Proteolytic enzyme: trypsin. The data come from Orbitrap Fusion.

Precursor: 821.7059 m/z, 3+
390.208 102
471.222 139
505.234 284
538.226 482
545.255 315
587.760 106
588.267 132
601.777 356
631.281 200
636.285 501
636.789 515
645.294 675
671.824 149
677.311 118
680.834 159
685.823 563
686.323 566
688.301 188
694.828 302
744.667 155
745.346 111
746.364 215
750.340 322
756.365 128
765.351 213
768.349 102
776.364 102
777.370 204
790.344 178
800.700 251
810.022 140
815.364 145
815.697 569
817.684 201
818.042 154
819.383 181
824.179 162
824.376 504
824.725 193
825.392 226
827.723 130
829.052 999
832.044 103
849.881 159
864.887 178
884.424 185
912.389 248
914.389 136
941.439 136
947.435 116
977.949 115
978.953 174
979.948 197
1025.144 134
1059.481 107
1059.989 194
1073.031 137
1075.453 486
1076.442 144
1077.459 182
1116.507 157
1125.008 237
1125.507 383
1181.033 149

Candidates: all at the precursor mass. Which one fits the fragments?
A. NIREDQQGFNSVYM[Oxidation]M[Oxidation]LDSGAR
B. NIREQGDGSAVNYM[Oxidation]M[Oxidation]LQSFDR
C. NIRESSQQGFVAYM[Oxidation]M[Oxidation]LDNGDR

Candidate A. Looking at matched b and y ions, we get 20 for A, 1 for B and 0 for C.

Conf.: confident
Labelled peaks: 390.208 = y4, 505.234 = y5, 765.351 = y7, 912.389 = y8, 1075.453 = y9, 538.226 = y9++, 587.760 = y10++, 631.281 = y11++, 688.301 = y12++, 790.344 = y14++, 756.365 = b6, 884.424 = b7, 941.439 = b8, 471.222 = b8++, 601.777 = b10++, 645.294 = b11++, 694.828 = b12++, 776.364 = b13++, 849.881 = b14++, 979.948 = b16++, 636.285 = b11-H2O++, 636.789 = b11-NH3++, 685.823 = b12-H2O++, 686.323 = b12-NH3++, 914.389 = b15-H2O++, 815.697 = p-H2O+++, 588.267 = y10++ isotope